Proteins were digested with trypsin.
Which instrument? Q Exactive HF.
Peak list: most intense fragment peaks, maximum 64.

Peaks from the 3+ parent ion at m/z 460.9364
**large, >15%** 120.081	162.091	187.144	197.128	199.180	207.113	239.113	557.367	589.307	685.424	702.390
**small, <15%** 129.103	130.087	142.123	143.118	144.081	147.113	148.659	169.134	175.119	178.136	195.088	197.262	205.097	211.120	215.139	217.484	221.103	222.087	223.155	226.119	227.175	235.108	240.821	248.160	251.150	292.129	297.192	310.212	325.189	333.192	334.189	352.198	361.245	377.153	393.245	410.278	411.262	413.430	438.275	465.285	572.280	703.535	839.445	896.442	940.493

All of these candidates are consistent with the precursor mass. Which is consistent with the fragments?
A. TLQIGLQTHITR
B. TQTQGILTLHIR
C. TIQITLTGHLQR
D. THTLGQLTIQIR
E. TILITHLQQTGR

TILITHLQQTGR, labeled E. Matched b and y ions stand at 2 for A, 1 for B, 2 for C, 2 for D and 7 for E.

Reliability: 0.99
Ions assigned: y1 at 175.119, a2 at 187.144, b2-H2O at 197.128, b2 at 215.139, b3-H2O at 310.212, y3 at 333.192, int ITH-H2O at 334.189, int ITH at 352.198, int LITH at 465.285, y5-NH3 at 572.280, y5 at 589.307, y6 at 702.390, y7 at 839.445, y8 at 940.493
Probably mixed in: SFGAPVITK (2+, m/z 460.27): y1 at 147.113, b2 at 235.108, y2 at 248.160, b3 at 292.129, y3 at 361.245, y5 at 557.367, y7 at 685.424